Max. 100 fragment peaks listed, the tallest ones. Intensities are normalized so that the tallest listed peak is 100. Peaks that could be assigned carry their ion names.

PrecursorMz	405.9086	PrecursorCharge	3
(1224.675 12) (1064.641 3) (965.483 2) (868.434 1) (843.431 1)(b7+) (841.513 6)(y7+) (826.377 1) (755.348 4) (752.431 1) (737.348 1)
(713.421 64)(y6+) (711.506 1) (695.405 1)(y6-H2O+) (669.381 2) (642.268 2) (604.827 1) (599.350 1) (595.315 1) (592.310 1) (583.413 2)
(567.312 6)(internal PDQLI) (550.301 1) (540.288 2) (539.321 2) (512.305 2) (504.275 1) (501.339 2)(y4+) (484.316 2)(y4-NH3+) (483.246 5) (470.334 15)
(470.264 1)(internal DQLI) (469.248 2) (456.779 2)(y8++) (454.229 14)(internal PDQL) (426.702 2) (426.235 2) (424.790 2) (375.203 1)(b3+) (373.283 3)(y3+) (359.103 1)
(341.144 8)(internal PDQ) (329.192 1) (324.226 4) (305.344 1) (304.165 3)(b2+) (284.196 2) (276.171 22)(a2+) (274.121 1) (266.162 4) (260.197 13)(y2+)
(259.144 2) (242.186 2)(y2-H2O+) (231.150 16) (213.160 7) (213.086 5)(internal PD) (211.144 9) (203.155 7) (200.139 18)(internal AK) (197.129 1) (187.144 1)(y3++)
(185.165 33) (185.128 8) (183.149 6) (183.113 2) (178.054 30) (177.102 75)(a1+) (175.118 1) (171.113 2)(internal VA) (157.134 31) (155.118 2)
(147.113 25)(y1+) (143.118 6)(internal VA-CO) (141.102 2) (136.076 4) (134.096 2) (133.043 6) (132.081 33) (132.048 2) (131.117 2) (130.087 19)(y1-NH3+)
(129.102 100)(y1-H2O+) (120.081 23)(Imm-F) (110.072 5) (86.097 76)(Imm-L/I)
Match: (+57.02)-FVAKPDQLIK (prob. 70%)
Precursor neutral mass: 1214.704 Da

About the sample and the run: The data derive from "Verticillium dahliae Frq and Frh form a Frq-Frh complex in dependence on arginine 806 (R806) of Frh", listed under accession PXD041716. The sample analysed here came from Verticillium dahliae JR2. Experimental condition: strain: JR2; material: mycelium; medium: simulated xylem medium; time: 2 days; extract: GFP pull-down eluate. The digestion used trypsin. The instrument used was Q Exactive HF. Where isotope peaks gave a fragment's charge, it was converted to its singly charged m/z.